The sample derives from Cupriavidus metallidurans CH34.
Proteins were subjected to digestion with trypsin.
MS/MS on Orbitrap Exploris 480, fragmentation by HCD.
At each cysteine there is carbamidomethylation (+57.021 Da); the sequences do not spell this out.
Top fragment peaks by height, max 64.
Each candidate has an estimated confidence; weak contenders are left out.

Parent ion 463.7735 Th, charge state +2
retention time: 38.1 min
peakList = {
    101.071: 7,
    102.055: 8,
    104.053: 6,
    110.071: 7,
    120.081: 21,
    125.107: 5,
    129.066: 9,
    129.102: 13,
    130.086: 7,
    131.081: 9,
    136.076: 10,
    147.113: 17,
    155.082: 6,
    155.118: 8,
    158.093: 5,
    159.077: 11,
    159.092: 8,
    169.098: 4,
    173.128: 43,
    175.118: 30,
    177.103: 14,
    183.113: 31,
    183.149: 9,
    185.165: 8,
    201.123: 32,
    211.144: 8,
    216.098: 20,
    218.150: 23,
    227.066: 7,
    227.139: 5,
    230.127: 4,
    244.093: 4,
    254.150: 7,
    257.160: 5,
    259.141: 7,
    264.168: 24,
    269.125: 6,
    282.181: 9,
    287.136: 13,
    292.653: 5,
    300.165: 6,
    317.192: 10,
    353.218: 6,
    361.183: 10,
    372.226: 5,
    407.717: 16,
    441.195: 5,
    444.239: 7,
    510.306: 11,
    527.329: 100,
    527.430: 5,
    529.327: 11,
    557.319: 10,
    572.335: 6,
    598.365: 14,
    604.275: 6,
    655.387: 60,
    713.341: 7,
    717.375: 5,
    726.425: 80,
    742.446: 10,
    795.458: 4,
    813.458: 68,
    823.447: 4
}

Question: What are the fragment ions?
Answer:
y(1) +R 175.118
y(3) +AA 317.192
y(5) +PL 527.329
y(5)^2+ 264.168
y(6) +A 598.365
y(7) +G 655.387
y(8) +A 726.425
y(9) +S 813.458
b(2) +LS 201.123
y(1)-17 158.093
y(3)-17 300.165
y(5)-17 510.306
b(2)-18 183.113
b(3)-18 254.150
a(2) 173.128
int AG-28 101.071
int AG 129.066
int SA-28 131.081
int SA 159.077
int AP 169.098
int PL-28 183.149
int PL 211.144
int SAG 216.098
int APL 282.181
int SAGA 287.136
int APLA 353.218

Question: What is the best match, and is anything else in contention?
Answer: {"LSAGAPLAAR": 0.99}

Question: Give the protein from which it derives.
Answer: Enoyl-CoA hydratase/isomerase (Rmet_2795, Q1LJK8), residues 200 to 209.

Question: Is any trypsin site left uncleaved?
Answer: No missed cleavages.

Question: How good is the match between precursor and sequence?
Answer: Calculated m/z 463.7745 implies an error of -2.2 ppm.